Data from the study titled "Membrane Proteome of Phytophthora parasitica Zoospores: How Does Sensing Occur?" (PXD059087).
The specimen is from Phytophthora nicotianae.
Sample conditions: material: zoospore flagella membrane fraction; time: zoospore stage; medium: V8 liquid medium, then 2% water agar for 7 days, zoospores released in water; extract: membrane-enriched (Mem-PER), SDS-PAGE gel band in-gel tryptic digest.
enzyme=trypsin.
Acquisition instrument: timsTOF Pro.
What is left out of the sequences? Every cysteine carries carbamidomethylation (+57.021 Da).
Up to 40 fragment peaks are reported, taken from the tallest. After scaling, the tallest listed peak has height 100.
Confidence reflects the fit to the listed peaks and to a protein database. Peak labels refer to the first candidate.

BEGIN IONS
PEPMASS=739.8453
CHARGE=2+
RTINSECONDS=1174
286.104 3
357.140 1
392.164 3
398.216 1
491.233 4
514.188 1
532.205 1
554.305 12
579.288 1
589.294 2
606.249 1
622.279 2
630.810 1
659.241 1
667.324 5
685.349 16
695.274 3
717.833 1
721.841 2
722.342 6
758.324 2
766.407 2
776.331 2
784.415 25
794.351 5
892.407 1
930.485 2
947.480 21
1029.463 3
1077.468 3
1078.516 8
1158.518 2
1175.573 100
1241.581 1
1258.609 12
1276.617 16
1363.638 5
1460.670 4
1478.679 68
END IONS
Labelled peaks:
b_3-18: 286.104
int. PMY: 392.164
y_3: 398.216
int. PMYV: 491.233
b_5-18: 514.188
b_5: 532.205
y_5: 554.305
y_6: 685.349
b_6: 695.274
b_7-18: 776.331
y_7: 784.415
b_7: 794.351
y_8: 947.480
y_9: 1078.516
y_10: 1175.573
y_11-18: 1258.609
y_11: 1276.617
y_12: 1363.638
p: 1478.679
Best match: DSTPMYVMGVNHK
Probability: 0.99
Alternative assignments: none
PTMs: none; Stretches of unproven order: G9-V10, N11-K13